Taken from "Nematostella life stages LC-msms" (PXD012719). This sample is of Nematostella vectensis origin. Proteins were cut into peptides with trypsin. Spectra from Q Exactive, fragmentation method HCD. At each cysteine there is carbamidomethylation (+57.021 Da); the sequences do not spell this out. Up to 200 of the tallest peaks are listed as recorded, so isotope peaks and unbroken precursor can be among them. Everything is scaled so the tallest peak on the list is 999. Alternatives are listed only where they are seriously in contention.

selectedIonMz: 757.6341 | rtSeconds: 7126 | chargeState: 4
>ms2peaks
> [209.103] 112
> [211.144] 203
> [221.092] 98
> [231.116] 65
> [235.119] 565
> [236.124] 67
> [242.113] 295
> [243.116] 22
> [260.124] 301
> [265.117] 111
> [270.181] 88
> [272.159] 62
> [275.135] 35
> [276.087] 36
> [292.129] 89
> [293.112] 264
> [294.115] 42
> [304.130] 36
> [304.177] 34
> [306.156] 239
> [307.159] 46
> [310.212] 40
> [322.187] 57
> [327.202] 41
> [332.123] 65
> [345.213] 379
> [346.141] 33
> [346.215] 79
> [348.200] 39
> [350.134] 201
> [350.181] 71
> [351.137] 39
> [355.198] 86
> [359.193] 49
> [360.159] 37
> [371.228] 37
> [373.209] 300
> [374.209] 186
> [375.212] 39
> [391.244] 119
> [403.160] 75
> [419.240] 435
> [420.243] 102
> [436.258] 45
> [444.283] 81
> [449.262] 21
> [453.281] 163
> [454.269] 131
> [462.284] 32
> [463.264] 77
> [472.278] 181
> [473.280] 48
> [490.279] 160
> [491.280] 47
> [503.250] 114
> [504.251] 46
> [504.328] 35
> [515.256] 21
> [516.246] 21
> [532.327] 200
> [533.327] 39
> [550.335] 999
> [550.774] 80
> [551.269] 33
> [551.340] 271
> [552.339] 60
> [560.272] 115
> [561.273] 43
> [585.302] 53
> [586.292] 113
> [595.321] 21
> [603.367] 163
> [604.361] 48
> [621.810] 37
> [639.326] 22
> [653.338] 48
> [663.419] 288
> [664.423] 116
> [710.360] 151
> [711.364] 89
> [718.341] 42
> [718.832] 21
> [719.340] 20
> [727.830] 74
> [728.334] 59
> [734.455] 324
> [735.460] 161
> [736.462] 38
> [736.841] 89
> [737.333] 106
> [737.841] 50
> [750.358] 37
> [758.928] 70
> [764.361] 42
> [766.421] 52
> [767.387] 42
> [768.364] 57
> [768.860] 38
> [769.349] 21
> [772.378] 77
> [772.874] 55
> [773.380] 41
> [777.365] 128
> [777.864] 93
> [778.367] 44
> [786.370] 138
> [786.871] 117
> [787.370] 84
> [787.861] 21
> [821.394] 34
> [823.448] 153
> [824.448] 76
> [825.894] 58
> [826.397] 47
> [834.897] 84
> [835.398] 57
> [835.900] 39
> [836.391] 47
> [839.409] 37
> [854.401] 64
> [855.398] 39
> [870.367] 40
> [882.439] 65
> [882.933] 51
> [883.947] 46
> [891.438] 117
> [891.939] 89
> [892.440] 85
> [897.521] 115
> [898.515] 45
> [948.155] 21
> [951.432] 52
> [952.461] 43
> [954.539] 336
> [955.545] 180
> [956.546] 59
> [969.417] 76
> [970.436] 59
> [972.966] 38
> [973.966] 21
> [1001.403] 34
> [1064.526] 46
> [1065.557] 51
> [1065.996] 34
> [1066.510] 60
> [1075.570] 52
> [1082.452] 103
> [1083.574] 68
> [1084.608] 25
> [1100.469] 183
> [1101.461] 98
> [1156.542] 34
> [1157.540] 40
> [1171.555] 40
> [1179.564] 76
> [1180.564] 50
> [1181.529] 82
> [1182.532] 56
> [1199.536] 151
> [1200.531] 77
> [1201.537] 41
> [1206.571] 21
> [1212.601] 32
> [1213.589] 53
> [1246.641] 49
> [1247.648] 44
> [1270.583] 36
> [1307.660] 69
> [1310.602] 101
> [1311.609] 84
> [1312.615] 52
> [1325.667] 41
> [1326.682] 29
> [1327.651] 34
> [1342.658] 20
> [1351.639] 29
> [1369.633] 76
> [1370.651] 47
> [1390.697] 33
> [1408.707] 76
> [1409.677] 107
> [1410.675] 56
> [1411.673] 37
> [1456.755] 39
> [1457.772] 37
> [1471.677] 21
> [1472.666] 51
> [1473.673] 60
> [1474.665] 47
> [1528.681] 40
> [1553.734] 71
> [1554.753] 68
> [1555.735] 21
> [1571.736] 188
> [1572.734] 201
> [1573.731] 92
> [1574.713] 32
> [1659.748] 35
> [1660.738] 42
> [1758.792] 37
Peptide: TTGIVMDSGDGVTHTVPIYEGYALPHAIL
Posterior probability: 50%
Other candidates: TTGIVMDSGDGVTHTVPIYEGYALPHAII (confidence 50%)
Labelled peaks for the first candidate: b3-H2O (242.113); b3-H2O iso1 (243.116); b3 (260.124); int(GIV) (270.181); int(TGI) (272.159); int(GYA) (292.129); int(PHA) (306.156); int(PHA) iso1 (307.159); int(VPI) (310.212); int(HAI) (322.187); int(YEG-H2O) (332.123); a4 (345.213); int(VMD) (346.141); a4 iso1 (346.215); int(LPH) (348.200); int(YEG) (350.134); int(YEG) iso1 (351.137); b4-H2O (355.198); int(TGIV) (371.228); b4 (373.209); int(PIY) (374.209); int(PIY) iso1 (375.212); int(ALPH) (419.240); int(ALPH) iso1 (420.243); a5 (444.283); y8++ (449.262); y4 (453.281); b5-H2O (454.269); b5 (472.278); b5 iso1 (473.280); int(PIYE) (503.250); int(PIYE) iso1 (504.251); y5 (550.335); y5 iso1 (551.340); y5 iso2 (552.339); int(PIYEG) (560.272); int(PIYEG) iso1 (561.273); b6-H2O (585.302); y6 (663.419); y6 iso1 (664.423); b7 (718.341); b7 iso1 (719.340); b15-H2O++ (727.830); b15-H2O++ iso1 (728.334); y7 (734.455); y7 iso1 (735.460); y7 iso2 (736.462); b15++ (736.841); b16-H2O++ (777.365); b16-H2O++ iso1 (777.864); b16-H2O++ iso2 (778.367); b16++ (786.370); b16++ iso1 (786.871); b16++ iso2 (787.370); b17-H2O++ (825.894); b17-H2O++ iso1 (826.397); b17++ (834.897); b17++ iso1 (835.398); b17++ iso2 (835.900); b18-H2O++ (882.439); b18-H2O++ iso1 (882.933); b18++ (891.438); b18++ iso1 (891.939); b18++ iso2 (892.440); y8 (897.521); y9 (954.539); y9 iso1 (955.545); y9 iso2 (956.546); b19++ (972.966); y10-H2O (1065.557); b21++ (1065.996); y10 (1083.574); y11 (1246.641); y11 iso1 (1247.648); b15 (1472.666); b15 iso1 (1473.673); b15 iso2 (1474.665); b16-H2O (1553.734); b16 (1571.736); b16 iso1 (1572.734); b16 iso2 (1573.731)